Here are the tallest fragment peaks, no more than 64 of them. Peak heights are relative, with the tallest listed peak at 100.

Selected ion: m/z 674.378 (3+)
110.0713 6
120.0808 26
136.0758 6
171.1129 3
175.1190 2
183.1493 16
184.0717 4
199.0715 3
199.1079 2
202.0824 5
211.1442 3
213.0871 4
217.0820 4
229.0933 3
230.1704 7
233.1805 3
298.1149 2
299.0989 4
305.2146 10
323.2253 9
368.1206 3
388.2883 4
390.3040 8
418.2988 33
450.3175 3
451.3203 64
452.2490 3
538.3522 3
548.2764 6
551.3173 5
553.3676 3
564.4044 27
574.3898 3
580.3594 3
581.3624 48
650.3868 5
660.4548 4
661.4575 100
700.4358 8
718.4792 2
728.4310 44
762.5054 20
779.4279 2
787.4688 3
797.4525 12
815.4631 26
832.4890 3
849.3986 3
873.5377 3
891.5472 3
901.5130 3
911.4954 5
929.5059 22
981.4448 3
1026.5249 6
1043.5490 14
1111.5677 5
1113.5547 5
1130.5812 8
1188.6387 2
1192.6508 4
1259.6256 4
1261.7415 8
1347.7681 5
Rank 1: [TMTpro]-IYFSNNSETPIK[TMTpro], secure, 99%
Cleavages seen: 11 of 11
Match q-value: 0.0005
Cleavage: one end was not made by the enzyme
Residues the ladder does not order: none
Identified fragments: 451.32 = y_1, 564.40 = y_2, 661.46 = y_3, 762.51 = y_4, 891.55 = y_5, 418.30 = b_1, 581.36 = b_2, 728.43 = b_3, 815.46 = b_4, 929.51 = b_5, 1043.55 = b_6, 1130.58 = b_7, 1259.63 = b_8, 873.54 = y_5-H2O, 797.45 = b_4-H2O, 911.50 = b_5-H2O, 1026.52 = b_6-NH3, 1113.55 = b_7-NH3, 390.30 = a_1, 553.37 = a_2, 700.44 = a_3, 787.47 = a_4, 901.51 = a_5, 171.11 = int. TP-CO, 183.15 = int. PI-CO, 184.07 = int. SN-H2O, 199.07 = int. SE-H2O, 199.11 = int. TP, 202.08 = int. SN, 211.14 = int. PI, 217.08 = int. SE, 229.09 = int. NN, 120.08 = Imm-F, 136.08 = Imm-Y, 305.21 = cleaved tag

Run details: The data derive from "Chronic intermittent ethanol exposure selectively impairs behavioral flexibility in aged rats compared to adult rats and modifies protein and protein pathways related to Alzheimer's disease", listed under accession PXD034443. In terms of species, the sample is from Rattus norvegicus. The proteins underwent trypsin digestion. Spectrometer: Q Exactive HF.